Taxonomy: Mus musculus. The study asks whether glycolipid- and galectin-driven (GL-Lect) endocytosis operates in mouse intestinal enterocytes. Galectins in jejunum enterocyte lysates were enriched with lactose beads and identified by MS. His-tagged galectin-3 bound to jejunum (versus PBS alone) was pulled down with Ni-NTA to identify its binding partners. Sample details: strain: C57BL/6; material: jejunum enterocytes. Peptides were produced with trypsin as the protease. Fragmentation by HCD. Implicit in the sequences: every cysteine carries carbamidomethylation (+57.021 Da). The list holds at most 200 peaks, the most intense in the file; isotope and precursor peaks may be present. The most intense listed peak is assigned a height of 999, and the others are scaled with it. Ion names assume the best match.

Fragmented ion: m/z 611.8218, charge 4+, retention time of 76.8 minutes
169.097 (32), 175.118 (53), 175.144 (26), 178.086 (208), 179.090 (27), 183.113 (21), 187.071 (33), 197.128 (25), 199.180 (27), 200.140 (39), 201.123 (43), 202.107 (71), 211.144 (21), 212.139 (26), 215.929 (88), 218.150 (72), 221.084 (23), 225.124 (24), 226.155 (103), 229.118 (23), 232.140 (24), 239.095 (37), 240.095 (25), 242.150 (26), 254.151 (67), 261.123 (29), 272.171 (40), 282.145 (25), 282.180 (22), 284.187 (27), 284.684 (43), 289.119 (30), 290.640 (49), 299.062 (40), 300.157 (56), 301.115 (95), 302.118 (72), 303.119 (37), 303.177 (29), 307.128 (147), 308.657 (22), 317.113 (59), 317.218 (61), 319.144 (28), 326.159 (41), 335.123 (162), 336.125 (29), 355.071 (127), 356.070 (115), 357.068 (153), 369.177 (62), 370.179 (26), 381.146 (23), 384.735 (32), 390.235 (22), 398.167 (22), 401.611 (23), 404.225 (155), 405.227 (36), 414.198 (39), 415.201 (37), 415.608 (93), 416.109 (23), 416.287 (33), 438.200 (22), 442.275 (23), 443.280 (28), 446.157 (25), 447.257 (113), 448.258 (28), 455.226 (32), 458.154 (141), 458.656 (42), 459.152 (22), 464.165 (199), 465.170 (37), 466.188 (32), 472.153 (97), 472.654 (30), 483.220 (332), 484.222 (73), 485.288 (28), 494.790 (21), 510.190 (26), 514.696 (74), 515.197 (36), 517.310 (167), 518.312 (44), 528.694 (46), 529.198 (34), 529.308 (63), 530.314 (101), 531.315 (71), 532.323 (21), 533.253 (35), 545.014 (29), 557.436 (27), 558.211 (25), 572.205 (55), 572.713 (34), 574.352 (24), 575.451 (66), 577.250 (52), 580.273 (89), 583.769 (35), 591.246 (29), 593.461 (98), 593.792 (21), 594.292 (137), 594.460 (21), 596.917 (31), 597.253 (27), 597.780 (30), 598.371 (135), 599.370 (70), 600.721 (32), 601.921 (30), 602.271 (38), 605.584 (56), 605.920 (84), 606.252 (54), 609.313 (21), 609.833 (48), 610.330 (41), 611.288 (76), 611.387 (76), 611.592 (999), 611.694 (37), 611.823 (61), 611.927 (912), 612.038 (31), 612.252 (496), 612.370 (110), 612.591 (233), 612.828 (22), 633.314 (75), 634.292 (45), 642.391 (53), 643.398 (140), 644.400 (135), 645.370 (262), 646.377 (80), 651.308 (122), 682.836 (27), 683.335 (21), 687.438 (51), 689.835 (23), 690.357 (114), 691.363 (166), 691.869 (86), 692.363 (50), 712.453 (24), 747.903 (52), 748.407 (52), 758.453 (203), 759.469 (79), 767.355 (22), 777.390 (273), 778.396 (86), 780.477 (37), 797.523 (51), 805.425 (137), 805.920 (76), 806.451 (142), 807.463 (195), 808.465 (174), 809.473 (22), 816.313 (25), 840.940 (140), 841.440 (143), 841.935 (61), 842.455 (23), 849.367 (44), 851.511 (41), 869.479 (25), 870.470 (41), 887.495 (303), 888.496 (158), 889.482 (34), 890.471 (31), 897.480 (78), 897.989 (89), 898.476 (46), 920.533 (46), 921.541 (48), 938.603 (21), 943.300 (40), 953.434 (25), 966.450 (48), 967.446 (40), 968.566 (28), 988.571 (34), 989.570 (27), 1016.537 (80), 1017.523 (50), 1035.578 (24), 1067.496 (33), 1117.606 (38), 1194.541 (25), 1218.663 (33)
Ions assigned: 218.150 (y_2 +AK), 317.218 (y_3 +V), 416.287 (y_4 +V), 780.477 (y_7 +HQV), 851.511 (y_8 +A), 988.571 (y_9 +H), 494.790 (y_9(2+)), 1117.606 (y_10 +E), 1218.663 (y_11 +T), 609.833 (y_11(2+)), 691.363 (y_12(2+) +Y), 747.903 (y_13(2+) +I), 805.425 (y_14(2+) +D), 840.940 (y_15(2+) +A), 897.480 (y_16(2+) +I), 254.151 (b_2 +(+26)-NI), 369.177 (b_3 +D), 483.220 (b_4 +N), 580.273 (b_5 +P), 651.308 (b_6 +A), 200.140 (y_2-H2O), 201.123 (y_2-NH3), 466.188 (b_4-NH3), 634.292 (b_6-NH3), 226.155 (a_2), 455.226 (a_4), 611.823 (p(4+)), 282.180 (int PAI), 300.157 (int IAD), 398.167 (int DNPA), 370.179 (b_3 iso1), 484.222 (b_4 iso1), 610.330 (y_11(2+) iso1), 691.869 (y_12(2+) iso1), 748.407 (y_13(2+) iso1), 805.920 (y_14(2+) iso1), 841.440 (y_15(2+) iso1), 841.935 (y_15(2+) iso2), 897.989 (y_16(2+) iso1), 989.570 (y_9 iso1)
Suggested sequence: (+26)-NIDNPAIADIYTEHAHQVVVAK (65%); alternatively another sequence or form (35%)